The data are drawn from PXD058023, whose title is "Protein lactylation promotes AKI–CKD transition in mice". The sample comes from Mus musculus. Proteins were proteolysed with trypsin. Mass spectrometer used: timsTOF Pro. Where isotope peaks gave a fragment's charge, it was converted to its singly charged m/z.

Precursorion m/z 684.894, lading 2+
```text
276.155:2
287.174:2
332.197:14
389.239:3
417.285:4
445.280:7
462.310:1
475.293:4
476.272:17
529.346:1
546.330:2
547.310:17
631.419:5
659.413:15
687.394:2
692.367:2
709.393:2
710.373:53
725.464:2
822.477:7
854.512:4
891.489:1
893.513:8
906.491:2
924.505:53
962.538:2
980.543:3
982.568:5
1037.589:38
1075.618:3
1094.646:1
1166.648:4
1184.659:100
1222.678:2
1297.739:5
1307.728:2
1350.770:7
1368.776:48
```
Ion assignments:
276.155	y_2 +EK
389.239	y_3 +I
476.272	y_4 +S
547.310	y_5 +A
710.373	y_6 +Y
924.505	y_7 +K[hydroxyisobutyryl]
1037.589	y_8 +L
1184.659	y_9 +F
1297.739	y_10 +I
332.197	b_3 +AIF
445.280	b_4 +L
659.413	b_5 +K[hydroxyisobutyryl]
822.477	b_6 +Y
893.513	b_7 +A
980.543	b_8 +S
1222.678	b_10 +IE
692.367	y_6-H2O
906.491	y_7-H2O
1166.648	y_9-H2O
962.538	b_8-H2O
1075.618	b_9-H2O
417.285	a_4
631.419	a_5
1368.776	precursor
475.293	FLK[hydroxyisobutyryl] internal
Call: AIFLK[hydroxyisobutyryl]YASIEK
ID confidence: 0.90
Could also be: none close
Molecular formula: C66H105N13O18
Calculated mass: 1367.7701 Da
Explained intensity: 93%
Bonds covered: 10 of 10
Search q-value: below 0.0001
Protein match: Electrogenic aspartate/glutamate antiporter SLC25A13, mitochondrial (Slc25a13, Q9QXX4)
Protein positions: 19-29
Protein's organism: Mus musculus